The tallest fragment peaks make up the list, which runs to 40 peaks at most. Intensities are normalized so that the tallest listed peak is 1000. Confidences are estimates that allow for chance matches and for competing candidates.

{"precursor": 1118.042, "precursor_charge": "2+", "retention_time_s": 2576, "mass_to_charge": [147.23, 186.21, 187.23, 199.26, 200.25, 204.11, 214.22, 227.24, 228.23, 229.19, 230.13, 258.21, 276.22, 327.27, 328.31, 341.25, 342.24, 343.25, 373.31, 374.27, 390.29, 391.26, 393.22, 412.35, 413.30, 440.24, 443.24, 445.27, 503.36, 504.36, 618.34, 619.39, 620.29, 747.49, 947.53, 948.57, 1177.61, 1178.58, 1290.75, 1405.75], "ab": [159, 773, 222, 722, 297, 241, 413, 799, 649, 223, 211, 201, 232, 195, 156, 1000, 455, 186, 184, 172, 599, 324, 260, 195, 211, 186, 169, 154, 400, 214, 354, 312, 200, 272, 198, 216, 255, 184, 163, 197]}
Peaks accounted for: y1 147.23; y2 276.22; y3 390.29; y4 503.36; y5 618.34; y6 747.49; y8 947.53; b2 227.24; b3 341.25; b4 440.24; y2-H2O 258.21; y3-NH3 373.31; a2 199.26; a4 412.35
First choice: LLNVNDYNLNDSLEDINEK, 99%
PTMs: none; Calculated monoisotopic mass: 2234.0703 Da; Intensity explained: 44%; Bonds covered: 10 of 18; Protein match: Transcription termination factor 3, mitochondrial (LOC410339, A0A7M7R497); Protein's organism: Apis mellifera; Observed mass: 2234.069 Da

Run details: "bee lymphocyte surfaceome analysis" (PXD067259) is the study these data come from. The sample was taken from Apis mellifera. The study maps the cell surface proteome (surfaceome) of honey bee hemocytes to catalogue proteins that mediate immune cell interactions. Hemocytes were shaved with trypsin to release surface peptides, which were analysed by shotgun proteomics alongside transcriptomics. Recorded for this sample: material: hemocytes; extract: cell-surface tryptic shaving peptides. Digestion: trypsin. Instrument used: Orbitrap Exploris 240. Fragmentation used: HCD. Low-resolution MS/MS; allow 0.5 m/z on fragment masses.